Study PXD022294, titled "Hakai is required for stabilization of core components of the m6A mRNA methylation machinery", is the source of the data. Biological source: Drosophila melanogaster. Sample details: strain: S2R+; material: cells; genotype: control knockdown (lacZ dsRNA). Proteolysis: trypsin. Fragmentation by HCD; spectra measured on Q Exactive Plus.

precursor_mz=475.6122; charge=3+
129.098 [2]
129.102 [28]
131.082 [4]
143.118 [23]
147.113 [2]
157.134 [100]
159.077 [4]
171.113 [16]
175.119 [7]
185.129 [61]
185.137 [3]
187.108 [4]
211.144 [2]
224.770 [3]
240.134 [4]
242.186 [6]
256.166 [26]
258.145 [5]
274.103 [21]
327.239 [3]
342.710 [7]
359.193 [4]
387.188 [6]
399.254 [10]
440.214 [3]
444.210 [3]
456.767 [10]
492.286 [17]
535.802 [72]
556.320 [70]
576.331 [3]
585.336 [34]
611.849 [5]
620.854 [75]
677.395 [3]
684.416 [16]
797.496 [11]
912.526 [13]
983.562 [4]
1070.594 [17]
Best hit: ALAVSADLKPNGIR, firm
PTMs: none
Calculated monoisotopic mass: 1423.8147 Da
Mass error: +0.0 ppm
Explained intensity: 93%
Fragment ions: 131.082 (internal-SA-CO), 143.118 (internal-AV-CO), 157.134 (a2), 159.077 (internal-SA), 171.113 (internal-AV), 175.119 (y1), 185.129 (b2), 187.108 (internal-VS), 240.134 (internal-AVS-H2O), 242.186 (internal-LK), 256.166 (b3), 258.145 (internal-AVS), 274.103 (internal-SAD), 342.710 (y6++), 387.188 (internal-SADL), 399.254 (y7++), 456.767 (y8++), 492.286 (y9++), 535.802 (y10++), 556.320 (y5), 576.331 (y11-H2O++), 585.336 (y11++), 611.849 (y12-H2O++), 620.854 (y12++), 677.395 (y13++), 684.416 (y6), 797.496 (y7), 912.526 (y8), 983.562 (y9), 1070.594 (y10)